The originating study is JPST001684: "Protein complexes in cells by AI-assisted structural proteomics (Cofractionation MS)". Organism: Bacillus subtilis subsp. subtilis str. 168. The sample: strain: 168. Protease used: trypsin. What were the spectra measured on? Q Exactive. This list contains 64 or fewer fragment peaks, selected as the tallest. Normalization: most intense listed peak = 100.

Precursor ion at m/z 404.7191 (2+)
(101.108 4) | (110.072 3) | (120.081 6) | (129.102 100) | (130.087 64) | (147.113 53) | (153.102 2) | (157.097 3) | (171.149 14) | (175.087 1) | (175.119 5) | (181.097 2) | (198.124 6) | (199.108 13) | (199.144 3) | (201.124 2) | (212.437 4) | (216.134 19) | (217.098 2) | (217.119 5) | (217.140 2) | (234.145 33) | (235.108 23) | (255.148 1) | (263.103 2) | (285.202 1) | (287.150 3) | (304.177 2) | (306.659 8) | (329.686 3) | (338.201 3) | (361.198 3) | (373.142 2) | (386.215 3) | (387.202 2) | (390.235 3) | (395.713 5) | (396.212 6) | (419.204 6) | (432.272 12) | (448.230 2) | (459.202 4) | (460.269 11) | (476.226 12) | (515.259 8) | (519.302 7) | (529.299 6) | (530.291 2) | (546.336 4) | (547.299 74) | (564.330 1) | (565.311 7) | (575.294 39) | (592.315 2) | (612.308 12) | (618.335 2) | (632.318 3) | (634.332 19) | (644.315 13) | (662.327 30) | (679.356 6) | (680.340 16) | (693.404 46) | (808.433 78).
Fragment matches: 101.108 -> Imm-K; 120.081 -> Imm-F; 129.102 -> y(1)-H2O; 130.087 -> y(1)-NH3; 147.113 -> y(1); 157.097 -> int(GV); 216.134 -> y(2)-H2O; 217.119 -> y(2)-NH3; 217.140 -> y(2)-H2O isotope; 234.145 -> y(2); 235.108 -> a(2); 263.103 -> b(2); 304.177 -> int(FR); 338.201 -> y(6)-H2O++; 361.198 -> int(FRG); 390.235 -> y(4); 395.713 -> parent-H2O++; 419.204 -> b(3); 448.230 -> a(4); 459.202 -> b(4)-NH3; 460.269 -> int(FRGV); 476.226 -> b(4); 546.336 -> y(5); 547.299 -> a(5); 575.294 -> b(5); 634.332 -> a(6); 644.315 -> b(6)-H2O; 662.327 -> b(6); 693.404 -> y(6); 808.433 -> parent
Ranked matches:
- DFRGVSK | 0.99
Calculated monoisotopic mass: 807.4239 Da
Precursor mass error: -0.3 ppm
Share of listed intensity explained: 80%
Protein match: Large ribosomal subunit protein uL5 (rplE, P12877)
Location: 113-119
Neutral mass: 807.424 Da
Order not shown by the fragments: none